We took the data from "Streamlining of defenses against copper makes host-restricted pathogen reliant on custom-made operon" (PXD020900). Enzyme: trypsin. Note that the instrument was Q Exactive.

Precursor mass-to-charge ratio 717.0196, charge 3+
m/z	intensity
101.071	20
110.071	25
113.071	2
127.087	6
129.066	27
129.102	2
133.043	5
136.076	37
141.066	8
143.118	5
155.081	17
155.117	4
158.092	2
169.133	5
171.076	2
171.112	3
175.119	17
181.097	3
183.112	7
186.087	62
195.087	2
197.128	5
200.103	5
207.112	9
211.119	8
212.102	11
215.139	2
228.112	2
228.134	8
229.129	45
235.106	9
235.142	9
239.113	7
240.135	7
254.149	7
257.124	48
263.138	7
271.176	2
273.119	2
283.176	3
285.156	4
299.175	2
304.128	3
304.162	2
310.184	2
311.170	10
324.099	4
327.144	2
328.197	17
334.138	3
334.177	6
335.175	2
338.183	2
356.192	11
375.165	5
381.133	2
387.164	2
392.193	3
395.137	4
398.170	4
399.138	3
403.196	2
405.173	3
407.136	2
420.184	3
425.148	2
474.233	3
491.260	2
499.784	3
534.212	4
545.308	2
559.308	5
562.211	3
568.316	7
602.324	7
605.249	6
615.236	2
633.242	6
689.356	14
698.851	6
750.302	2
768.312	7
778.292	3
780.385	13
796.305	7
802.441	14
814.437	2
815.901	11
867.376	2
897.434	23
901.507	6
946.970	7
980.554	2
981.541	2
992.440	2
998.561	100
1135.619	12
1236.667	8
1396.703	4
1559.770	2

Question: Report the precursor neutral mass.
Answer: The neutral mass is 2148.037 Da, from (m/z − 1.00728) × 3.

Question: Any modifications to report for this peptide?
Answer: Yes. Modification(s): carbamidomethylation on C9.

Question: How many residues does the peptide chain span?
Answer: A total of 21 residues.

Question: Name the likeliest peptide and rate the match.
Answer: GAGAVYAYC(+57.02)THPVLSGGAIER (prob. 0.99)

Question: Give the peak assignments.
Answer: 101.071 (a2), 110.071 (Imm-H), 129.066 (b2), 133.043 (Imm-C(cam)), 136.076 (Imm-Y), 143.118 (internal-AV-CO), 158.092 (a3), 169.133 (internal-PV-CO), 171.112 (internal-AV), 175.119 (y1), 186.087 (b3), 197.128 (internal-PV), 200.103 (internal-AGA), 207.112 (internal-YA-CO), 228.134 (internal-GAV), 229.129 (a4), 235.106 (internal-YA), 235.142 (internal-VY-CO), 239.113 (b4-H2O), 257.124 (b4), 263.138 (internal-VY), 273.119 (internal-SGGA), 304.162 (y2), 324.099 (internal-YC(+57.02)), 328.197 (a5), 334.177 (internal-AVY), 338.183 (b5-H2O), 356.192 (b5), 395.137 (internal-AYC(+57.02)), 398.170 (internal-YAY), 407.136 (internal-YC(+57.02)T-H2O), 425.148 (internal-YC(+57.02)T), 499.784 (y10++), 545.308 (y5), 559.308 (y11-H2O++), 562.211 (internal-YC(+57.02)TH), 568.316 (y11++), 602.324 (y6), 689.356 (y7), 698.851 (y13++), 780.385 (y14++), 802.441 (y8), 815.901 (y15++), 897.434 (y16++), 901.507 (y9), 946.970 (y17++), 980.554 (y10-H2O), 981.541 (y10-NH3), 998.561 (y10), 1135.619 (y11), 1236.667 (y12), 1396.703 (y13), 1559.770 (y14)

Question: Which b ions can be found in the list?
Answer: b2, b3, b4 and b5.

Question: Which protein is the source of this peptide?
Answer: Ribose-phosphate pyrophosphokinase (prs, Q7WNY4), residues 235 to 255.

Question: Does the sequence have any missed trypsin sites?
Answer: No, none.